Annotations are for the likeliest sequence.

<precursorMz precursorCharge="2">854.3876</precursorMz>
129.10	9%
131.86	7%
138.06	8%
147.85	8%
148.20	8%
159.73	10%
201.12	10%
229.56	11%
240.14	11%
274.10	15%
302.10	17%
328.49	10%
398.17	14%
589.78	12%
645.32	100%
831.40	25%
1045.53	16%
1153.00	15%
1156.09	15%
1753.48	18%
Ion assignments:
* 645.32 = y6
* 831.40 = y7
* 1045.53 = y9
* 302.10 = b3
* 129.10 = y1-H2O
* 274.10 = a3
* 398.17 = PNAD internal
Putative peptide: GDEMETLTWPNADTK - 90%
Modifications: none
Precursor error: +8.7 ppm
Cleavages seen: 4 of 14
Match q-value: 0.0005
Taxon: Mus musculus
Precursor neutral mass: 1706.761 Da
Stretches of unproven order: G1-E3, M4-T6, L7-T8, P10-K15

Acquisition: The sample comes from Mus musculus. The sample: strain: F9; tumor type: teratocarcinoma; extract: membrane-enriched fraction. The proteins had been digested by trypsin. Fragmentation: HCD; instrument: Q Exactive.